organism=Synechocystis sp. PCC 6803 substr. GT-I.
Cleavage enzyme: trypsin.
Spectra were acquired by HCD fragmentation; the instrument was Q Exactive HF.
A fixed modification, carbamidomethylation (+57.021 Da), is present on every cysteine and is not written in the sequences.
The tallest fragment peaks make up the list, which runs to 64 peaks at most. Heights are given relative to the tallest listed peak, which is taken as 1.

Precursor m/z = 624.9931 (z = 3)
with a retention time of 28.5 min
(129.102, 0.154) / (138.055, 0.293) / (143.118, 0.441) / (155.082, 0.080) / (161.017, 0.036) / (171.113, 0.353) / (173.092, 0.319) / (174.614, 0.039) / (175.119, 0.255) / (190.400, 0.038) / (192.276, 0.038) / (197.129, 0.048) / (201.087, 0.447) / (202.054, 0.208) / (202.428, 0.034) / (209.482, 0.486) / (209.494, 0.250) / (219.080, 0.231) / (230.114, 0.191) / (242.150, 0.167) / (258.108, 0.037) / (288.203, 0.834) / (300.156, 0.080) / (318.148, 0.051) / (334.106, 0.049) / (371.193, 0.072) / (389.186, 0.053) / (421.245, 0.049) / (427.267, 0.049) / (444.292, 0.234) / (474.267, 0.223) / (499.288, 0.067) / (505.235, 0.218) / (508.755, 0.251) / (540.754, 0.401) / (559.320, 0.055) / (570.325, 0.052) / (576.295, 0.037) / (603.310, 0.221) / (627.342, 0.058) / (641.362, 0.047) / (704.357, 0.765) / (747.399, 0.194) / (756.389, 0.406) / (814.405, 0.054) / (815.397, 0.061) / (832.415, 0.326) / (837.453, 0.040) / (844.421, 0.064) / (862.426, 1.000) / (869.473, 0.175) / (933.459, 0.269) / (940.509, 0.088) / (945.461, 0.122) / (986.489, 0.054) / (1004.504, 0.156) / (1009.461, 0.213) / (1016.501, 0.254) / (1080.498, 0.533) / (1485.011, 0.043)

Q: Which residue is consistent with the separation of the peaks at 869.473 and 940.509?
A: It works out to 71.036, which fits alanine (A) (residue mass 71.037).

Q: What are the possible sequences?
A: AEVAKQEIATQTEADLR [very strong, 99%]

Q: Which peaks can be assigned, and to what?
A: y1+ at 175.119, y2+ at 288.203, y4+ at 474.267, y5+ at 603.310, y6+ at 704.357, y7+ at 832.415, y8+ at 933.459, y9+ at 1004.504, b2+ at 201.087, b3+ at 300.156, b4+ at 371.193, b5+ at 499.288, b6+ at 627.342, b7+ at 756.389, b8+ at 869.473, b9+ at 940.509, y7-H2O+ at 814.405, y9-H2O+ at 986.489, a2+ at 173.092, VA-CO internal at 143.118, VA internal at 171.113, TQ internal at 230.114, QE internal at 258.108, VAKQ internal at 427.267

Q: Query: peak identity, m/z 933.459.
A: The ion observed at m/z 933.459 is y8+. It represents the last 8 residues (TQTEADLR), charge 1+.

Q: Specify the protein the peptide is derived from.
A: ATP synthase subunit b (atpF, P27181), residues 103 to 119.

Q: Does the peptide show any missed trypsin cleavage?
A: The chain stayed uncut after K5, which makes 1.

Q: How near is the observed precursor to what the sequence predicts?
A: Expected m/z 624.9936; deviation -0.7 ppm.